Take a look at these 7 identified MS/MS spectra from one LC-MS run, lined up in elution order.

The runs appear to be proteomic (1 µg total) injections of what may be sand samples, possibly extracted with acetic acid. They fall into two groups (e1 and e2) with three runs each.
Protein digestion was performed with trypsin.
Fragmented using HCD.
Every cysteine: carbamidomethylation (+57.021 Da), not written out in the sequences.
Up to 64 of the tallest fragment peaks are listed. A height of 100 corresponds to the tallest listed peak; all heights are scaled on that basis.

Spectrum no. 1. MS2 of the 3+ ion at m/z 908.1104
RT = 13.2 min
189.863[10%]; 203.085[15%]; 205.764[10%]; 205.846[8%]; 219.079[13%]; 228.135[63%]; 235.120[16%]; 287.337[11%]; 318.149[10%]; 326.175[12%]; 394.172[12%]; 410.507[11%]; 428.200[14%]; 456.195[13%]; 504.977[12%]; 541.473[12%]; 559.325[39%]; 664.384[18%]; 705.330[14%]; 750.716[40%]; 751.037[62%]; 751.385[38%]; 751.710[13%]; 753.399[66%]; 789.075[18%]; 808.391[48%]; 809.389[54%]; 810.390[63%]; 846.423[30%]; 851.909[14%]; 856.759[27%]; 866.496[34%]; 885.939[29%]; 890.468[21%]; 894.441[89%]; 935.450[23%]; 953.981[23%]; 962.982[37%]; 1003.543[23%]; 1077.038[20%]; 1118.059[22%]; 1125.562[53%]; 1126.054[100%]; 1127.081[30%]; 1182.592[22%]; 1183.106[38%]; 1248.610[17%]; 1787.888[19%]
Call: GVAMNPVEHPHGGGNHQHIGHPSTVR
How sure: 0.90
Ion assignments:
189.863[10%] <?>; 203.085[15%] <?>; 205.764[10%] <?>; 205.846[8%] <?>; 219.079[13%] <?>; 228.135[63%] <b3>; 235.120[16%] <?>; 287.337[11%] <?>; 318.149[10%] <?>; 326.175[12%] <internal-PVE>; 394.172[12%] <?>; 410.507[11%] <?>; 428.200[14%] <?>; 456.195[13%] <b5-NH3>; 504.977[12%] <?>; 541.473[12%] <?>; 559.325[39%] <y5>; 664.384[18%] <?>; 705.330[14%] <?>; 750.716[40%] <?>; 751.037[62%] <?>; 751.385[38%] <?>; 751.710[13%] <?>; 753.399[66%] <y7>; 789.075[18%] <?>; 808.391[48%] <?>; 809.389[54%] <?>; 810.390[63%] <?>; 846.423[30%] <?>; 851.909[14%] <?>; 856.759[27%] <?>; 866.496[34%] <y8>; 885.939[29%] <y17-NH3++>; 890.468[21%] <?>; 894.441[89%] <y17++>; 935.450[23%] <b9>; 953.981[23%] <y18-H2O++>; 962.982[37%] <y18++>; 1003.543[23%] <y9>; 1077.038[20%] <y20++>; 1118.059[22%] <?>; 1125.562[53%] <y21++>; 1126.054[100%] <y21++ iso1>; 1127.081[30%] <?>; 1182.592[22%] <y22++>; 1183.106[38%] <?>; 1248.610[17%] <?>; 1787.888[19%] <y17>

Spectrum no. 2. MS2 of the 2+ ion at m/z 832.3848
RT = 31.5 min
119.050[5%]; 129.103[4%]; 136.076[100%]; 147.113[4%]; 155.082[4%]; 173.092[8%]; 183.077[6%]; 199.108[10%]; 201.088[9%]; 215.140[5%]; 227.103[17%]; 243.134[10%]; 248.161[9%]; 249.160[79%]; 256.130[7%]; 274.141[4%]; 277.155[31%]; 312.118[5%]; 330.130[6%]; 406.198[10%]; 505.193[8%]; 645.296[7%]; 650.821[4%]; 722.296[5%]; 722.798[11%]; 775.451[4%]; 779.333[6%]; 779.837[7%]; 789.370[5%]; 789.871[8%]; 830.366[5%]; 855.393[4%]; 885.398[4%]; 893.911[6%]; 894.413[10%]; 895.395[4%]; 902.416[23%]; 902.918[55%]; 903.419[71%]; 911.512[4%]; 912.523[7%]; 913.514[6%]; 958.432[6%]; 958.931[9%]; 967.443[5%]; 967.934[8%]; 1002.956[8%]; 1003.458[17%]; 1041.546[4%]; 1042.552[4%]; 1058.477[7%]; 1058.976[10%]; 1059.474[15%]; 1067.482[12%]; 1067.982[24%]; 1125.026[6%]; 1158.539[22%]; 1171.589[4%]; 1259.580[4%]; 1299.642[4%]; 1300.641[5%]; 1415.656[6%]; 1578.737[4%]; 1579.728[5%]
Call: SSVMTPTSLDGDNSPR
How sure: 0.90
Ion assignments:
119.050[5%] <?>; 129.103[4%] <?>; 136.076[100%] <?>; 147.113[4%] <?>; 155.082[4%] <?>; 173.092[8%] <?>; 183.077[6%] <?>; 199.108[10%] <?>; 201.088[9%] <?>; 215.140[5%] <?>; 227.103[17%] <?>; 243.134[10%] <?>; 248.161[9%] <?>; 249.160[79%] <?>; 256.130[7%] <b3-H2O>; 274.141[4%] <b3>; 277.155[31%] <?>; 312.118[5%] <?>; 330.130[6%] <?>; 406.198[10%] <?>; 505.193[8%] <?>; 645.296[7%] <y6>; 650.821[4%] <?>; 722.296[5%] <?>; 722.798[11%] <?>; 775.451[4%] <?>; 779.333[6%] <?>; 779.837[7%] <?>; 789.370[5%] <?>; 789.871[8%] <?>; 830.366[5%] <?>; 855.393[4%] <y8-H2O>; 885.398[4%] <?>; 893.911[6%] <?>; 894.413[10%] <?>; 895.395[4%] <?>; 902.416[23%] <?>; 902.918[55%] <?>; 903.419[71%] <?>; 911.512[4%] <?>; 912.523[7%] <?>; 913.514[6%] <?>; 958.432[6%] <?>; 958.931[9%] <?>; 967.443[5%] <?>; 967.934[8%] <?>; 1002.956[8%] <?>; 1003.458[17%] <?>; 1041.546[4%] <?>; 1042.552[4%] <?>; 1058.477[7%] <b11-H2O>; 1058.976[10%] <?>; 1059.474[15%] <?>; 1067.482[12%] <?>; 1067.982[24%] <?>; 1125.026[6%] <?>; 1158.539[22%] <y11>; 1171.589[4%] <?>; 1259.580[4%] <y12>; 1299.642[4%] <?>; 1300.641[5%] <?>; 1415.656[6%] <?>; 1578.737[4%] <?>; 1579.728[5%] <?>

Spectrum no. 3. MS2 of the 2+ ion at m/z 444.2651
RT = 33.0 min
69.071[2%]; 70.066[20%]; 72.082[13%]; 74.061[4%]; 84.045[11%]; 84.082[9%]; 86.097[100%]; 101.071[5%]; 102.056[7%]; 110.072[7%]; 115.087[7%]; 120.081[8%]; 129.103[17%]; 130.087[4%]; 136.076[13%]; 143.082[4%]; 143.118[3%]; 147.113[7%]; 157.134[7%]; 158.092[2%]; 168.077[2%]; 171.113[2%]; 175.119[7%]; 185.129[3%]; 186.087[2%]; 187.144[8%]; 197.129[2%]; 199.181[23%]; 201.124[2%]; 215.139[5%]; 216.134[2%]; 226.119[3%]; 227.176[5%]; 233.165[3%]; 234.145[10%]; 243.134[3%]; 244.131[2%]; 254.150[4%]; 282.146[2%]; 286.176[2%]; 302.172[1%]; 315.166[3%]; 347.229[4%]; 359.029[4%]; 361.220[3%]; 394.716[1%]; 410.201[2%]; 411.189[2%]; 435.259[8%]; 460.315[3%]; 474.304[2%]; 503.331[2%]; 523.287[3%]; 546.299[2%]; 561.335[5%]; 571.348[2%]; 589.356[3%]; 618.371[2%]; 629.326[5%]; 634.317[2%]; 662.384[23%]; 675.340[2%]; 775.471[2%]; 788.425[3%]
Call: QGIELLSK
How sure: 0.99
Ion assignments:
69.071[2%] <?>; 70.066[20%] <?>; 72.082[13%] <?>; 74.061[4%] <?>; 84.045[11%] <immonium E-H2O>; 84.082[9%] <immonium K-NH3>; 86.097[100%] <immonium L/I>; 101.071[5%] <a1>; 102.056[7%] <immonium E>; 110.072[7%] <?>; 115.087[7%] <?>; 120.081[8%] <?>; 129.103[17%] <y1-H2O>; 130.087[4%] <y1-NH3>; 136.076[13%] <?>; 143.082[4%] <?>; 143.118[3%] <?>; 147.113[7%] <y1>; 157.134[7%] <?>; 158.092[2%] <a2>; 168.077[2%] <b2-H2O>; 171.113[2%] <?>; 175.119[7%] <?>; 185.129[3%] <?>; 186.087[2%] <b2>; 187.144[8%] <?>; 197.129[2%] <?>; 199.181[23%] <?>; 201.124[2%] <?>; 215.139[5%] <?>; 216.134[2%] <y2-H2O>; 226.119[3%] <?>; 227.176[5%] <?>; 233.165[3%] <?>; 234.145[10%] <y2>; 243.134[3%] <?>; 244.131[2%] <?>; 254.150[4%] <?>; 282.146[2%] <b3-NH3>; 286.176[2%] <y5-H2O++>; 302.172[1%] <?>; 315.166[3%] <?>; 347.229[4%] <y3>; 359.029[4%] <?>; 361.220[3%] <?>; 394.716[1%] <?>; 410.201[2%] <b4-H2O>; 411.189[2%] <b4-NH3>; 435.259[8%] <parent-H2O++>; 460.315[3%] <y4>; 474.304[2%] <?>; 503.331[2%] <?>; 523.287[3%] <b5-H2O>; 546.299[2%] <?>; 561.335[5%] <?>; 571.348[2%] <y5-H2O>; 589.356[3%] <y5>; 618.371[2%] <?>; 629.326[5%] <?>; 634.317[2%] <?>; 662.384[23%] <?>; 675.340[2%] <?>; 775.471[2%] <?>; 788.425[3%] <?>

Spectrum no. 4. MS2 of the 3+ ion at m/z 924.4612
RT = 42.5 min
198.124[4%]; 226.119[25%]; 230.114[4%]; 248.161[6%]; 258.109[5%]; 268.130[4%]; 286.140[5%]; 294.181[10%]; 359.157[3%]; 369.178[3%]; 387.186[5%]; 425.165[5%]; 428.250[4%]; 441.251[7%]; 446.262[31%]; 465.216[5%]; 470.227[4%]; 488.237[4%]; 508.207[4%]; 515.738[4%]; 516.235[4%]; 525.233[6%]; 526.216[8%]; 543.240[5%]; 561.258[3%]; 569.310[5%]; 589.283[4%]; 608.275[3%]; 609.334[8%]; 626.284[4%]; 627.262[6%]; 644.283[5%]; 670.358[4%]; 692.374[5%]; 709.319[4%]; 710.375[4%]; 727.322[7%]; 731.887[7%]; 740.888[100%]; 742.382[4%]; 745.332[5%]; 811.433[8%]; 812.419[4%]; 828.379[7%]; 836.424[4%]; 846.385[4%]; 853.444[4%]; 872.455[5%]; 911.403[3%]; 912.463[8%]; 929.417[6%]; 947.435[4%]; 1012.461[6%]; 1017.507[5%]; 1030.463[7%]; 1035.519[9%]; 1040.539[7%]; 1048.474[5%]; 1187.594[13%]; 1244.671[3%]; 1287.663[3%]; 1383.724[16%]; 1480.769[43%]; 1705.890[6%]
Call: QETTTTTTTTPQPPVFQTTTYPTTK
How sure: 0.99
Ion assignments:
198.124[4%] <internal-PQ-CO>; 226.119[25%] <internal-PQ>; 230.114[4%] <a2>; 248.161[6%] <y2>; 258.109[5%] <b2>; 268.130[4%] <?>; 286.140[5%] <?>; 294.181[10%] <internal-PPV>; 359.157[3%] <b3>; 369.178[3%] <?>; 387.186[5%] <?>; 425.165[5%] <?>; 428.250[4%] <y4-H2O>; 441.251[7%] <internal-PPVF>; 446.262[31%] <y4>; 465.216[5%] <?>; 470.227[4%] <?>; 488.237[4%] <?>; 508.207[4%] <?>; 515.738[4%] <?>; 516.235[4%] <?>; 525.233[6%] <?>; 526.216[8%] <?>; 543.240[5%] <b5-H2O>; 561.258[3%] <b5>; 569.310[5%] <internal-PPVFQ>; 589.283[4%] <?>; 608.275[3%] <?>; 609.334[8%] <y5>; 626.284[4%] <?>; 627.262[6%] <?>; 644.283[5%] <b6-H2O>; 670.358[4%] <internal-PPVFQT>; 692.374[5%] <y12++>; 709.319[4%] <?>; 710.375[4%] <y6>; 727.322[7%] <?>; 731.887[7%] <y13-H2O++>; 740.888[100%] <y13++>; 742.382[4%] <?>; 745.332[5%] <b7-H2O>; 811.433[8%] <y7>; 812.419[4%] <?>; 828.379[7%] <?>; 836.424[4%] <?>; 846.385[4%] <b8-H2O>; 853.444[4%] <y15++>; 872.455[5%] <?>; 911.403[3%] <?>; 912.463[8%] <y8>; 929.417[6%] <?>; 947.435[4%] <b9-H2O>; 1012.461[6%] <?>; 1017.507[5%] <?>; 1030.463[7%] <?>; 1035.519[9%] <?>; 1040.539[7%] <y9>; 1048.474[5%] <b10-H2O>; 1187.594[13%] <y10>; 1244.671[3%] <?>; 1287.663[3%] <?>; 1383.724[16%] <y12>; 1480.769[43%] <y13>; 1705.890[6%] <y15>

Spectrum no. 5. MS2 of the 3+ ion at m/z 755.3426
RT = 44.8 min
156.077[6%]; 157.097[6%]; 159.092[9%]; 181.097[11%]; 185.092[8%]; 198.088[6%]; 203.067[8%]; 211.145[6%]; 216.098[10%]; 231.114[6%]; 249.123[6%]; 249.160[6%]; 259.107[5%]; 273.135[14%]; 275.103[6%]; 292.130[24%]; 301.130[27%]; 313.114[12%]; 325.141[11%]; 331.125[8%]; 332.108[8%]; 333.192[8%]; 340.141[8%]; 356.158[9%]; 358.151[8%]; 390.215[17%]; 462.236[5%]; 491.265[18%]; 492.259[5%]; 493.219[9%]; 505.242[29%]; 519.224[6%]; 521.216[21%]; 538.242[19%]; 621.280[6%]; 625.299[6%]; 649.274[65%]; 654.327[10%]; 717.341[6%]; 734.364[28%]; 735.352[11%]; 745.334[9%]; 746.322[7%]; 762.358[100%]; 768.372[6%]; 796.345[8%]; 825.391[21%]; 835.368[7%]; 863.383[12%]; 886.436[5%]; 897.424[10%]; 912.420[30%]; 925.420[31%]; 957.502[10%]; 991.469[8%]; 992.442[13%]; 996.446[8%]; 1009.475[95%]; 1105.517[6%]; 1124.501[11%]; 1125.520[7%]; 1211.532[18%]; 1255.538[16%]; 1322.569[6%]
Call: HYGYQLYQSDPSGNYTGWK
How sure: 0.99
Ion assignments:
156.077[6%] <?>; 157.097[6%] <internal-PS-CO>; 159.092[9%] <immonium W>; 181.097[11%] <?>; 185.092[8%] <internal-PS>; 198.088[6%] <internal-QS-H2O>; 203.067[8%] <internal-SD>; 211.145[6%] <?>; 216.098[10%] <internal-QS>; 231.114[6%] <?>; 249.123[6%] <?>; 249.160[6%] <?>; 259.107[5%] <?>; 273.135[14%] <a2>; 275.103[6%] <?>; 292.130[24%] <internal-YQ>; 301.130[27%] <b2>; 313.114[12%] <internal-QSD-H2O>; 325.141[11%] <b5++>; 331.125[8%] <internal-QSD>; 332.108[8%] <?>; 333.192[8%] <y2>; 340.141[8%] <b3-H2O>; 356.158[9%] <internal-PSGN>; 358.151[8%] <b3>; 390.215[17%] <y3>; 462.236[5%] <internal-GYQL>; 491.265[18%] <y4>; 492.259[5%] <?>; 493.219[9%] <a4>; 505.242[29%] <y9++>; 519.224[6%] <internal-PSGNY>; 521.216[21%] <b4>; 538.242[19%] <?>; 621.280[6%] <a5>; 625.299[6%] <?>; 649.274[65%] <b5>; 654.327[10%] <y5>; 717.341[6%] <?>; 734.364[28%] <a6>; 735.352[11%] <?>; 745.334[9%] <b6-NH3>; 746.322[7%] <?>; 762.358[100%] <b6>; 768.372[6%] <y6>; 796.345[8%] <?>; 825.391[21%] <y7>; 835.368[7%] <?>; 863.383[12%] <?>; 886.436[5%] <?>; 897.424[10%] <a7>; 912.420[30%] <y8>; 925.420[31%] <b7>; 957.502[10%] <?>; 991.469[8%] <y9-H2O>; 992.442[13%] <y9-NH3>; 996.446[8%] <?>; 1009.475[95%] <y9>; 1105.517[6%] <?>; 1124.501[11%] <y10>; 1125.520[7%] <?>; 1211.532[18%] <y11>; 1255.538[16%] <b10>; 1322.569[6%] <y12-NH3>

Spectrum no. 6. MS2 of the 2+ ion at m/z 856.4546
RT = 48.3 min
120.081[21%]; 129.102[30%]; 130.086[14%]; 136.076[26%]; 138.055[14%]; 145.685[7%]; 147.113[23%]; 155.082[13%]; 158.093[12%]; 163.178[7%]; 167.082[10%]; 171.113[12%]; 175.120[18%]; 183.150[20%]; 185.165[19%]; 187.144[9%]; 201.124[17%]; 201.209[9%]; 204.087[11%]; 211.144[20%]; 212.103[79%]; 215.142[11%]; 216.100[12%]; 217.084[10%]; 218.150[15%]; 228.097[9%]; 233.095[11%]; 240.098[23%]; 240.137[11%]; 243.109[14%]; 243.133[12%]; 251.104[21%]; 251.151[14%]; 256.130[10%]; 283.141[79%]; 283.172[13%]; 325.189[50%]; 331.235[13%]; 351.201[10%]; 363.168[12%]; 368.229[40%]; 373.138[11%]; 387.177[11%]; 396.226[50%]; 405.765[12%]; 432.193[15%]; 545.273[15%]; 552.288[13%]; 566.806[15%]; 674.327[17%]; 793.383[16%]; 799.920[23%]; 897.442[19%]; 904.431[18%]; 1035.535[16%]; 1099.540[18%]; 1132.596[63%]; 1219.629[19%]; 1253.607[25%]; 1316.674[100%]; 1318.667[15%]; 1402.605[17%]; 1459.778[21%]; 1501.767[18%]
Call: LPNAPSPGYNIEQLAK
How sure: 0.99
Ion assignments:
120.081[21%] <?>; 129.102[30%] <y1-H2O>; 130.086[14%] <y1-NH3>; 136.076[26%] <immonium Y>; 138.055[14%] <?>; 145.685[7%] <?>; 147.113[23%] <y1>; 155.082[13%] <internal-PG>; 158.093[12%] <?>; 163.178[7%] <?>; 167.082[10%] <?>; 171.113[12%] <?>; 175.120[18%] <?>; 183.150[20%] <a2>; 185.165[19%] <?>; 187.144[9%] <?>; 201.124[17%] <y2-NH3>; 201.209[9%] <?>; 204.087[11%] <?>; 211.144[20%] <b2>; 212.103[79%] <internal-PN>; 215.142[11%] <?>; 216.100[12%] <?>; 217.084[10%] <?>; 218.150[15%] <y2>; 228.097[9%] <?>; 233.095[11%] <?>; 240.098[23%] <?>; 240.137[11%] <?>; 243.109[14%] <?>; 243.133[12%] <internal-IE>; 251.104[21%] <?>; 251.151[14%] <?>; 256.130[10%] <internal-APS>; 283.141[79%] <internal-PNA>; 283.172[13%] <?>; 325.189[50%] <b3>; 331.235[13%] <y3>; 351.201[10%] <?>; 363.168[12%] <?>; 368.229[40%] <a4>; 373.138[11%] <?>; 387.177[11%] <?>; 396.226[50%] <b4>; 405.765[12%] <?>; 432.193[15%] <?>; 545.273[15%] <internal-PGYNI>; 552.288[13%] <?>; 566.806[15%] <y10++>; 674.327[17%] <?>; 793.383[16%] <?>; 799.920[23%] <y15++>; 897.442[19%] <b9>; 904.431[18%] <?>; 1035.535[16%] <y9>; 1099.540[18%] <?>; 1132.596[63%] <y10>; 1219.629[19%] <y11>; 1253.607[25%] <b12>; 1316.674[100%] <y12>; 1318.667[15%] <?>; 1402.605[17%] <?>; 1459.778[21%] <?>; 1501.767[18%] <y14>

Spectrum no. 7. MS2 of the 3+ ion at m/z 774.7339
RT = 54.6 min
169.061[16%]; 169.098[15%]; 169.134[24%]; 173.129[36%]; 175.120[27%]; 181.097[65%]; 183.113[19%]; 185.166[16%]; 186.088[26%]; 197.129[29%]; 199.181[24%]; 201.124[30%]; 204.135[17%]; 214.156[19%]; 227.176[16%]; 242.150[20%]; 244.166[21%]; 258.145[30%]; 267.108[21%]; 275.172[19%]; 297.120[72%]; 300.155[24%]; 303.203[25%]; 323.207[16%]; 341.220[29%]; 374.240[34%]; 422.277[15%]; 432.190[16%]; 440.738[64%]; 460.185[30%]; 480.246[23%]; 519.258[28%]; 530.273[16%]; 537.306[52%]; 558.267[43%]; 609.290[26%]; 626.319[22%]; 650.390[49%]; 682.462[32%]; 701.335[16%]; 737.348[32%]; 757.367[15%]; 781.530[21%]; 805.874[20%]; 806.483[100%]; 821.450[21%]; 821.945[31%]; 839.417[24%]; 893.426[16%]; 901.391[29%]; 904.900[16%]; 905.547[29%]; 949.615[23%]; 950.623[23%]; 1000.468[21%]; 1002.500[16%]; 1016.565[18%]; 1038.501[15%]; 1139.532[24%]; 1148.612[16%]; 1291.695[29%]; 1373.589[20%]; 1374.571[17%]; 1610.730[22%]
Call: REEEEEVVEEDPAVVVPVLR
How sure: 0.90
Ion assignments:
169.061[16%] <?>; 169.098[15%] <?>; 169.134[24%] <?>; 173.129[36%] <?>; 175.120[27%] <y1>; 181.097[65%] <?>; 183.113[19%] <?>; 185.166[16%] <?>; 186.088[26%] <?>; 197.129[29%] <?>; 199.181[24%] <?>; 201.124[30%] <?>; 204.135[17%] <?>; 214.156[19%] <?>; 227.176[16%] <?>; 242.150[20%] <?>; 244.166[21%] <?>; 258.145[30%] <?>; 267.108[21%] <?>; 275.172[19%] <?>; 297.120[72%] <?>; 300.155[24%] <?>; 303.203[25%] <?>; 323.207[16%] <?>; 341.220[29%] <?>; 374.240[34%] <?>; 422.277[15%] <?>; 432.190[16%] <?>; 440.738[64%] <?>; 460.185[30%] <?>; 480.246[23%] <?>; 519.258[28%] <?>; 530.273[16%] <?>; 537.306[52%] <?>; 558.267[43%] <?>; 609.290[26%] <?>; 626.319[22%] <?>; 650.390[49%] <?>; 682.462[32%] <y6>; 701.335[16%] <?>; 737.348[32%] <?>; 757.367[15%] <?>; 781.530[21%] <y7>; 805.874[20%] <?>; 806.483[100%] <?>; 821.450[21%] <?>; 821.945[31%] <?>; 839.417[24%] <?>; 893.426[16%] <?>; 901.391[29%] <b7>; 904.900[16%] <?>; 905.547[29%] <?>; 949.615[23%] <y9>; 950.623[23%] <y9 iso1>; 1000.468[21%] <b8>; 1002.500[16%] <?>; 1016.565[18%] <?>; 1038.501[15%] <?>; 1139.532[24%] <?>; 1148.612[16%] <?>; 1291.695[29%] <?>; 1373.589[20%] <b11>; 1374.571[17%] <?>; 1610.730[22%] <?>